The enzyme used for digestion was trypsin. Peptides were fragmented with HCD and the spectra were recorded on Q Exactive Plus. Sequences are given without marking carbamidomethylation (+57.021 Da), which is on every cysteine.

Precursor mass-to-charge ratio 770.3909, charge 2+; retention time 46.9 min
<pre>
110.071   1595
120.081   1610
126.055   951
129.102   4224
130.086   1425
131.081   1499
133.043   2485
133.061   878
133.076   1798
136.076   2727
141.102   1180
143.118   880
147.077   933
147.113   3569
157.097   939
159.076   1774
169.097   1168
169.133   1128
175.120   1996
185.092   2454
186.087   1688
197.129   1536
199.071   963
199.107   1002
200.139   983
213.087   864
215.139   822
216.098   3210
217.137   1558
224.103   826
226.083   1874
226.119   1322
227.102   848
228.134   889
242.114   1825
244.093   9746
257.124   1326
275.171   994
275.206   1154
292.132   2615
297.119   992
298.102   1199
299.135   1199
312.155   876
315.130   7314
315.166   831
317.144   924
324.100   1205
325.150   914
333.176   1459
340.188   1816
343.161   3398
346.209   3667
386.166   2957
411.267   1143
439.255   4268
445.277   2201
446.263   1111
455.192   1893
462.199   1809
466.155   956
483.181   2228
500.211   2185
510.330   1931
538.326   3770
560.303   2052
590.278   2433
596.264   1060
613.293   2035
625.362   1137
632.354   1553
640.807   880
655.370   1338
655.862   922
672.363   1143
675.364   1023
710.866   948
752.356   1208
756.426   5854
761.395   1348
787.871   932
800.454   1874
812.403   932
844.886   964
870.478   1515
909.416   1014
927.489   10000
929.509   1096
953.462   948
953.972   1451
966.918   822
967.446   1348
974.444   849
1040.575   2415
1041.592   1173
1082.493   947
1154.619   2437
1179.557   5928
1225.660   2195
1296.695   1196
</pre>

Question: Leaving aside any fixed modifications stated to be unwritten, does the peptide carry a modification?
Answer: No modification to report.

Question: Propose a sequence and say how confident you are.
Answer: NEAANIGNPVDVAQK [very strong]

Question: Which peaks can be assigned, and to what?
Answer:
y1-H2O: 129.102
y1-NH3: 130.086
y1: 147.113
internal PV-CO: 169.133
internal AN: 186.087
internal PV: 197.129
internal NI-CO: 200.139
a2: 216.098
b2-H2O: 226.083
internal NI: 228.134
b2: 244.093
internal AAN: 257.124
y2: 275.171
b3-H2O: 297.119
b3-NH3: 298.102
internal PVD: 312.155
b3: 315.130
y3: 346.209
b4: 386.166
y4: 445.277
b5-NH3: 483.181
b5: 500.211
y5: 560.303
b6-NH3: 596.264
b6: 613.293
y7: 756.426
y9: 927.489
y10: 1040.575
y11: 1154.619
y12: 1225.660
y13: 1296.695